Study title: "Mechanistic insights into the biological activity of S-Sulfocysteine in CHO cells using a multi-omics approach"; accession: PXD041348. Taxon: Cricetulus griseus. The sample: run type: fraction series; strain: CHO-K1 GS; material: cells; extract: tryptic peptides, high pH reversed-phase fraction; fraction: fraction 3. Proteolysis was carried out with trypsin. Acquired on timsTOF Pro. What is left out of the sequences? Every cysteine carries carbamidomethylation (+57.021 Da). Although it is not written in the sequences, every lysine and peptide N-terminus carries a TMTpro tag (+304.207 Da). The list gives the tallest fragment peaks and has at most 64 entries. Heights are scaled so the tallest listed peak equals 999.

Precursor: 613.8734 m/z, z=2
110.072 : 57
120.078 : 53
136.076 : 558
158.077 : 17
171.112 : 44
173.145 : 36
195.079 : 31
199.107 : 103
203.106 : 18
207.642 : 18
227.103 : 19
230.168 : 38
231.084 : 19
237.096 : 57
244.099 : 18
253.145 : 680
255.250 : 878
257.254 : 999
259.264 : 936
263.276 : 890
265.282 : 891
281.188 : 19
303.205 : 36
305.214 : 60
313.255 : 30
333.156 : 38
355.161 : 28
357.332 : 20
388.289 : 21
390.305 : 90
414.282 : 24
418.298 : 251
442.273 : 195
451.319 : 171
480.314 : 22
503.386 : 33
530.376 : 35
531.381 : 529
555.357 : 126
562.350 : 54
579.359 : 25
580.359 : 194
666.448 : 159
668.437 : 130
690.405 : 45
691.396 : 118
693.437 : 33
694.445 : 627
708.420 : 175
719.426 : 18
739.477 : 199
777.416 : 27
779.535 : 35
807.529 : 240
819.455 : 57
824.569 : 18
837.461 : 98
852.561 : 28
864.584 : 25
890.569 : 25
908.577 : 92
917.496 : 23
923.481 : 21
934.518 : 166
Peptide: HILAILQD (prob. 0.35) / something else (prob. 0.65)
Neutral mass: 1225.732 Da
Marked peaks:
739.477,b4
442.273,b1
668.437,b3
555.357,b2
305.214,intact tag
110.072,imm H
852.561,b5
414.282,a1
824.569,a5